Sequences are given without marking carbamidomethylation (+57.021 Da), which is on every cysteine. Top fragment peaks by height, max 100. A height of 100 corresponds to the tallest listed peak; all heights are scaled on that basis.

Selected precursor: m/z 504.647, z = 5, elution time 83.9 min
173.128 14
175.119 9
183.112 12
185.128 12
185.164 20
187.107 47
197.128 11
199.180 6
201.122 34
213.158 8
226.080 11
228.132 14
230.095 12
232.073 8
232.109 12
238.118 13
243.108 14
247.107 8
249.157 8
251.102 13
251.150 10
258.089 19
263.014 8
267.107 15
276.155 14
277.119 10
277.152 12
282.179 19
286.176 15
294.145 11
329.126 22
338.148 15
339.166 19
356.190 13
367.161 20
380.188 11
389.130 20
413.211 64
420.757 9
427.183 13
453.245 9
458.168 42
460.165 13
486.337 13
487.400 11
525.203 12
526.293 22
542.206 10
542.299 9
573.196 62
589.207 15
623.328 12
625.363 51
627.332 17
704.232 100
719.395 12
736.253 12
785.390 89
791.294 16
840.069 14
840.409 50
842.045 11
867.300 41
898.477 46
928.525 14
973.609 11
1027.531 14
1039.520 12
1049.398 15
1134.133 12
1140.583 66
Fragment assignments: 276.155 [y2], 413.211 [y3], 526.293 [y4], 625.363 [y5], 785.390 [y6], 898.477 [y7], 1140.583 [y9], 627.332 [y10 2+], 389.130 [b3], 460.165 [b4], 589.207 [b5], 704.232 [b6], 867.300 [b7], 1049.398 [b9-H2O], 840.069 [p 3+], 286.176 [internal-SVV], 329.126 [internal-PCA], 356.190 [internal-LNQ], 380.188 [internal-LHE], 458.168 [internal-PCAE], 573.196 [internal-PCAED], 736.253 [internal-PCAEDY], 840.409 [p 3+ isotope]
Best match: MPCAEDYLSVVLNQLCVLHEK selected as M+1
Match confidence: very likely
PTMs: only the fixed ones; Molecular formula: C109H176N28O34S3; Theoretical neutral mass: 2517.2066 Da; Matched intensity: 56%; Bond coverage: 13 of 20; Source protein: Albumin (ALB, P02768); Protein's organism: Homo sapiens; Precursor neutral mass: 2518.199 Da (M+1 peak)

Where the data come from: Material from Homo sapiens was analysed. The digesting enzyme was trypsin. The peptide ions were fragmented by HCD.